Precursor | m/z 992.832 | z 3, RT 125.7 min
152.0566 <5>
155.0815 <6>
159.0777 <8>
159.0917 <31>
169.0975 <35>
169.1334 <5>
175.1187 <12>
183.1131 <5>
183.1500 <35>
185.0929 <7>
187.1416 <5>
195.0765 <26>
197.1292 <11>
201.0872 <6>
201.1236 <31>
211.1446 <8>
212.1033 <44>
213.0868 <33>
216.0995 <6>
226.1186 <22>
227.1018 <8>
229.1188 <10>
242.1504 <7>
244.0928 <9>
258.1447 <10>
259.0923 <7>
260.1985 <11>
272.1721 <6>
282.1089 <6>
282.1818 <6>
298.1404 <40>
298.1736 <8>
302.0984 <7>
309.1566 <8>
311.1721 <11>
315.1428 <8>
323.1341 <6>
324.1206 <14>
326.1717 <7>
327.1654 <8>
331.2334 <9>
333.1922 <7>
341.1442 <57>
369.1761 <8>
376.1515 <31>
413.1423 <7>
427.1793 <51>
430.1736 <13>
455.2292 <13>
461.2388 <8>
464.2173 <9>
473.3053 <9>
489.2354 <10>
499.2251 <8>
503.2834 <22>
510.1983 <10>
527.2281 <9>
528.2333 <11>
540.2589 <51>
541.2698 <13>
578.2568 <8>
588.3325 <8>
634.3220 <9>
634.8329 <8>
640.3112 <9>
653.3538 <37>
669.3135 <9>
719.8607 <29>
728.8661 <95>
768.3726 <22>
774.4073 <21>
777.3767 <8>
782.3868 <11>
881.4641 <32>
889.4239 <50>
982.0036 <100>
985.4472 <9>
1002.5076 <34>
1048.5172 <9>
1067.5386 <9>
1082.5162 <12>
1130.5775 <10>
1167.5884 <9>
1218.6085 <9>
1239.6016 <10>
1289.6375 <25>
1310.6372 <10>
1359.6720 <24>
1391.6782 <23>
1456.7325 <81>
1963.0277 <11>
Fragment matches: 159.09 [imm. W]; 201.12 [a2]; 226.12 [internal PAG]; 229.12 [b2]; 260.20 [y2]; 282.18 [internal IPA]; 298.14 [internal PAE]; 298.17 [a3]; 302.10 [internal DAD]; 326.17 [b3]; 327.17 [internal PAGT]; 331.23 [y3]; 341.14 [internal QDP]; 427.18 [internal PAEE]; 430.17 [internal WQD]; 473.31 [y5]; 527.23 [internal WQDP]; 588.33 [y6]; 653.35 [internal PAEELI]; 719.86 [y15-H2O 2+]; 728.87 [y15 2+]; 768.37 [b7]; 774.41 [y8]; 881.46 [b8]; 889.42 [y9]; 1002.51 [y10]; 1048.52 [y20 2+]; 1067.54 [b9]; 1130.58 [y11]; 1310.64 [b11]; 1359.67 [y14]; 1456.73 [y15]
Leading candidate: EVPAEELIWQDPIPAGTQIDADDAAALK (0.98)
PTMs: none; Formula: C132H206N32O46; Monoisotopic mass: 2975.4764 Da; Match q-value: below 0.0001; Protein: Catalase-peroxidase (katG, Q5LLG6); Species: Ruegeria pomeroyi; Observed mass: 2975.474 Da

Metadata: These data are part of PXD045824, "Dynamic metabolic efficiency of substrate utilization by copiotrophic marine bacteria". The study covers Alteromonas macleodii and Ruegeria pomeroyi DSS-3. Conditions of this sample: strain: DSS-3; material: cells; medium: acetate. Digestion of the proteins employed trypsin. Analysis was carried out on Orbitrap Fusion.